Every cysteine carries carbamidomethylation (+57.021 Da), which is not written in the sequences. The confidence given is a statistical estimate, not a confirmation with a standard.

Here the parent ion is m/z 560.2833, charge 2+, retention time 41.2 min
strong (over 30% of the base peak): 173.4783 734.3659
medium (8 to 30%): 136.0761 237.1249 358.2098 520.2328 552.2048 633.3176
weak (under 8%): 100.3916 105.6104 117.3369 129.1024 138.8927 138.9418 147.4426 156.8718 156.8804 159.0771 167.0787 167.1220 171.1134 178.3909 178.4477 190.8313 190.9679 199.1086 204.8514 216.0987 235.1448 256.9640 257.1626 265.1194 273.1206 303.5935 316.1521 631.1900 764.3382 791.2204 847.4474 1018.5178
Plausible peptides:
- TGGGITLCAGGR (confidence 99%)
Monoisotopic mass: 1118.5502 Da
Backbone bonds with an ion: 7 of 11
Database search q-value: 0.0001
Precursor neutral mass: 1118.552 Da
Peaks accounted for: [(159.0771, "b2"), (216.0987, "b3"), (273.1206, "b4"), (520.2328, "y5"), (633.3176, "y6"), (734.3659, "y7"), (847.4474, "y8"), (1018.5178, "y11")]

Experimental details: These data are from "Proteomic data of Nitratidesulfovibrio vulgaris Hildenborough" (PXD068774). Taxonomy: Nitratidesulfovibrio vulgaris str. Hildenborough. The study examines how the sulfonamide antibiotic sulfamethoxazole (SMX) affects the physiology and proteome of the sulfate-reducing bacterium Nitratidesulfovibrio vulgaris Hildenborough, which transforms SMX anaerobically. Triplicate cultures grown on hydrogen plus acetate with sulfate, with or without 100 µM SMX, and SMX cultures grown with lactate and sulfate were harvested in stationary phase for label-free shotgun proteomics. Experimental condition: strain: Hildenborough DSM 644; material: whole cell pellet; treatment: no sulfamethoxazole; dose: 0 µM; medium: hydrogen, acetate, sulfate; time: day 31, late stationary phase; extract: tryptic digest of crude extract. Protease for the digest: trypsin. Mass spectrometer: Orbitrap Fusion. Fragmentation method: HCD.